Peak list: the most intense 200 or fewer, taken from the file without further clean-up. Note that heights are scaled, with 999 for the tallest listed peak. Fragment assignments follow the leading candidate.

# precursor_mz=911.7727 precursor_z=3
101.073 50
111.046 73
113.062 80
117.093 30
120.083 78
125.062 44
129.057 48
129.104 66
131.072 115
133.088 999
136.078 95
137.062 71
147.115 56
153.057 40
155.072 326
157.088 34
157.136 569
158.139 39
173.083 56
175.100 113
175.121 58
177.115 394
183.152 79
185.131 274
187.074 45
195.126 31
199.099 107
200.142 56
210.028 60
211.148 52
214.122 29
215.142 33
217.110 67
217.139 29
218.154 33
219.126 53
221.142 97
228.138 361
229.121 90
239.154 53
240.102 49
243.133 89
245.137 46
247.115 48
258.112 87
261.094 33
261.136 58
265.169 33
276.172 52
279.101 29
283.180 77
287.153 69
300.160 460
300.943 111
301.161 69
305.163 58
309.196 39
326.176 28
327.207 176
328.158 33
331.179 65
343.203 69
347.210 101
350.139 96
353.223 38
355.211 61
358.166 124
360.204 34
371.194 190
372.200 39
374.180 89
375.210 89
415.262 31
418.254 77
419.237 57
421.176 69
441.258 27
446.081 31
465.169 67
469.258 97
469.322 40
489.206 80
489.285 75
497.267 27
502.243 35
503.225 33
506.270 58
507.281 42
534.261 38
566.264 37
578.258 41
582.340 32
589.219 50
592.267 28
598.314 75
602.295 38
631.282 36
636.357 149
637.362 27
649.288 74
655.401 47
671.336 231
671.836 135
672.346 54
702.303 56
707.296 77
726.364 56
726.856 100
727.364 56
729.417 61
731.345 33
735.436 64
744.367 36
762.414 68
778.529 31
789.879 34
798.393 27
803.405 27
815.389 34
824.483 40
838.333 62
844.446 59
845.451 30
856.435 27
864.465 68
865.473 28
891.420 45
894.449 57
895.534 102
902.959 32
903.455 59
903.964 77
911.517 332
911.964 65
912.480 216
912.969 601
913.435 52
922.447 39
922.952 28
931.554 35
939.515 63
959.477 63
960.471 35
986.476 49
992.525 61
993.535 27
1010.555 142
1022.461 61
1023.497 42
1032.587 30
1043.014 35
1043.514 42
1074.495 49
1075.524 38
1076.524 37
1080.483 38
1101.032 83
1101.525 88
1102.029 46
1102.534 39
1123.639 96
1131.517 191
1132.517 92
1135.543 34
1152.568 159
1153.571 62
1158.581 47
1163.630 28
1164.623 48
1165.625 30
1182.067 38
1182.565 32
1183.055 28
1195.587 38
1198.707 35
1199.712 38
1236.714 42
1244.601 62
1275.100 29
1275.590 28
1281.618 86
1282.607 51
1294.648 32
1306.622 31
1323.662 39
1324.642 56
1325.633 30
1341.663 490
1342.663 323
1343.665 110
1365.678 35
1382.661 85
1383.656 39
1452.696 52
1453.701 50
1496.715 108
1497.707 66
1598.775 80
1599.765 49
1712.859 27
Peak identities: {"101.073": "imm(Q)", "120.083": "imm(F)", "129.104": "y1-H2O", "136.078": "imm(Y)", "147.115": "y1", "157.136": "a2", "158.139": "a2 isotope", "185.131": "b2", "200.142": "y2-H2O", "218.154": "y2", "300.160": "b3", "301.161": "b3 isotope", "343.203": "a4", "350.139": "internal DAY", "355.211": "y3", "358.166": "internal DLE", "371.194": "b4", "372.200": "b4 isotope", "374.180": "internal LEM", "375.210": "internal FIN", "465.169": "internal DAYD", "469.258": "y4", "489.206": "internal DLEM", "502.243": "internal MIEQ", "503.225": "internal EMIE", "506.270": "a5", "534.261": "b5", "566.264": "y10++", "582.340": "y5", "631.282": "b6-H2O", "649.288": "b6", "671.336": "y12++", "671.836": "y12++ isotope", "726.364": "y13-H2O++", "726.856": "y13-NH3++", "727.364": "y13-NH3++ isotope", "729.417": "y6", "744.367": "b7-H2O", "844.446": "y7", "845.451": "y7 isotope", "856.435": "y15++", "891.420": "b8", "913.435": "y16-NH3++", "959.477": "y8", "986.476": "y17++", "1022.461": "b9", "1043.014": "y18++", "1043.514": "y18++ isotope", "1074.495": "y9", "1131.517": "y10", "1132.517": "y10 isotope", "1135.543": "b10", "1182.067": "y20++", "1182.565": "y20++ isotope", "1244.601": "y11", "1275.100": "y22++", "1323.662": "y12-H2O", "1324.642": "y12-NH3", "1341.663": "y12", "1342.663": "y12 isotope", "1343.665": "y12 2nd isotope", "1452.696": "y13-NH3", "1453.701": "y13-NH3 isotope", "1598.775": "y14", "1599.765": "y14 isotope"}
Best match: ALDAYDLEMIEQPLGDDDFINHAK (confident)
Theoretical neutral mass: 2732.2640 Da
Precursor error: +11.8 ppm
Matched intensity: 37%
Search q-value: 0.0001
Source protein: o-succinylbenzoate synthase (menC, A0A291BYF5)
Residues: 204-227
Protein's organism: Brochothrix thermosphacta
Observed mass: 2732.296 Da
Order not fixed by the main ion series: A1-L2, E11-Q12

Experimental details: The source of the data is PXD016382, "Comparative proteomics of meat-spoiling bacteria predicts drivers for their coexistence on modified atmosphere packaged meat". The sample: material: bacterial cells; medium: meat simulation medium; time: exponential growth phase. The proteins underwent trypsin digestion. These are HCD spectra acquired on Q Exactive HF-X.